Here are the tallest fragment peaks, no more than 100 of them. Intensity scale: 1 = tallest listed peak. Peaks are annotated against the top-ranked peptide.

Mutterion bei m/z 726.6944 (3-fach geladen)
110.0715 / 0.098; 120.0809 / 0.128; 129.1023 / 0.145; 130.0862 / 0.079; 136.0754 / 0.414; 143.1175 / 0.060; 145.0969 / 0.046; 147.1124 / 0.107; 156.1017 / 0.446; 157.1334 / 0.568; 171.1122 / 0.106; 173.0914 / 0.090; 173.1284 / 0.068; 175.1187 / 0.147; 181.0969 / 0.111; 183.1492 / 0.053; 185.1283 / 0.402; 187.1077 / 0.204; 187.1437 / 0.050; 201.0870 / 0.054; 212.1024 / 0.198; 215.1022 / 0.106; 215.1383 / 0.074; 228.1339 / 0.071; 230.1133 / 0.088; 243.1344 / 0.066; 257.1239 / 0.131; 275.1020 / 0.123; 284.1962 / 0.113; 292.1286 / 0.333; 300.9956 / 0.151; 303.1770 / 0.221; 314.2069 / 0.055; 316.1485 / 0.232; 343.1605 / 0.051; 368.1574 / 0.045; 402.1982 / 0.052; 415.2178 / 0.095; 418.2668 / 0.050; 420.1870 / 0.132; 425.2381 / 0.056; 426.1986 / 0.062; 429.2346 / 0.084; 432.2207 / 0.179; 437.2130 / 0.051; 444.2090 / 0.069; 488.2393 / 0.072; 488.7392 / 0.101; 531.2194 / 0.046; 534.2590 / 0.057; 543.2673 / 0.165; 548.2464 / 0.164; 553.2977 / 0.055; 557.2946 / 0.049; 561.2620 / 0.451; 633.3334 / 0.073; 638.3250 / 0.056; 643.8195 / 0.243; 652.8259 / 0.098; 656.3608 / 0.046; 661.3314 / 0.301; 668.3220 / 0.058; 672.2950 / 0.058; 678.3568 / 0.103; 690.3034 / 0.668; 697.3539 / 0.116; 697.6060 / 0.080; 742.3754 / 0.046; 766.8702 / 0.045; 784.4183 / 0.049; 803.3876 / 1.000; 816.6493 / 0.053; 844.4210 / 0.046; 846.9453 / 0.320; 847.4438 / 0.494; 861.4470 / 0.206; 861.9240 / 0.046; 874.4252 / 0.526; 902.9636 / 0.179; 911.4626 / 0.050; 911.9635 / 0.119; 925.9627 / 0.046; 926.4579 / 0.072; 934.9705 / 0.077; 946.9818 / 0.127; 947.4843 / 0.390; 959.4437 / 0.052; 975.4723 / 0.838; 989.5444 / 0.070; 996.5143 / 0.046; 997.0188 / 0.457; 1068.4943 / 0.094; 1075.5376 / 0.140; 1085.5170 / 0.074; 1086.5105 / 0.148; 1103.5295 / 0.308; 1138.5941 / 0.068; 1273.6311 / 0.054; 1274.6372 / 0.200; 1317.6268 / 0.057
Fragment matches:
803.3876,y(6)
975.4723,y(8)
690.3034,y(5)
157.1334,internal AL-CO
874.4252,y(7)
561.2620,y(4)
136.0754,imm. Y
185.1283,internal AL
292.1286,b(2)
1103.5295,y(9)
661.3314,b(5)
643.8195,b(10)-H2O 2+
316.1485,internal K(+72.02)D
303.1770,y(2)
861.4470,b(6)
187.1077,internal DV-CO
212.1024,internal QT-H2O
432.2207,y(3)
543.2673,y(9)-H2O 2+
548.2464,b(4)
1086.5105,y(9)-NH3
175.1187,y(1)
1075.5376,b(8)
420.1870,b(3)
257.1239,internal QQ
275.1020,b(2)-NH3
215.1022,internal DV
488.7392,b(7) 2+
652.8259,b(10) 2+
415.2178,internal K(+72.02)DV
173.0914,internal TA
230.1133,internal QT
429.2346,internal LK(+72.02)D
934.9705,y(15)-H2O 2+
1085.5170,y(9)-H2O
215.1383,internal LE-CO
633.3334,a(5)
488.2393,y(8) 2+
228.1339,internal VQ
444.2090,internal DVQT
243.1344,internal LE
672.2950,y(5)-H2O
1317.6268,y(11)
314.2069,internal LK(+72.02)
402.1982,y(6) 2+
959.4437,b(7)-NH3
343.1605,internal DVQ
557.2946,internal QLK(+72.02)D
531.2194,b(4)-NH3
844.4210,b(6)-NH3
145.0969,internal TA-CO
Putative peptide: YQQQLK(+72.02)DVQTALEEEQR
Certainty: strong
Formula: C92H148N26O35 | Monoisotopic mass: 2177.0600 Da | Error: +0.6 ppm | Intensity explained: 64% | Bond coverage: 15 of 16 | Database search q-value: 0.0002 | Observed mass: 2177.061 Da | Stretches of unproven order: Y1-Q2

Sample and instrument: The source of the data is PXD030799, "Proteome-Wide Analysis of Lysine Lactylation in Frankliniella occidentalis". Origin (species): Frankliniella sp. BIOUG14947-G11. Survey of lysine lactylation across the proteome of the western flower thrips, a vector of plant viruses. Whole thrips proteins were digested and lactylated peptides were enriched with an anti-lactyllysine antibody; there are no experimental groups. Peptides were produced with trypsin as the protease. The spectra come from Q Exactive HF, and fragmentation was by HCD.